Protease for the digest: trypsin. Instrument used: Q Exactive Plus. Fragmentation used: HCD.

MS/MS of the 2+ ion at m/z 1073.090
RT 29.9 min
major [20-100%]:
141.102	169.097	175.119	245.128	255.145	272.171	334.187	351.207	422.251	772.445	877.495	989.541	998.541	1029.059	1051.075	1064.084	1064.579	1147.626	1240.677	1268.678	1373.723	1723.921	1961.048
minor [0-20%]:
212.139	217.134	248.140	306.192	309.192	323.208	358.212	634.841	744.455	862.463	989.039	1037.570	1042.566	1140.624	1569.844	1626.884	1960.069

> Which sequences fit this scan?
APPRPGPVPEAAQPFLFTPR
ID confidence: very high, 99%

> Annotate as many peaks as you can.
141.102	a2+
169.097	b2+
175.119	y1+
217.134	int PF-CO
245.128	int PF
248.140	b3-H2O+
255.145	y2-NH3+
272.171	y2+
358.212	int PFL
422.251	b4+
634.841	b13++
744.455	a8+
772.445	b8+
862.463	y16++
877.495	y7+
989.039	y18++
989.541	y18++ isotope
998.541	b10+
1029.059	y19-NH3++
1037.570	y19++
1064.084	parent-H2O++
1064.579	parent-NH3++
1140.624	b12+
1147.626	y10+
1240.677	a13+
1268.678	b13+
1373.723	y12+
1569.844	y14+
1723.921	y16+

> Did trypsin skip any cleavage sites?
Count: 0.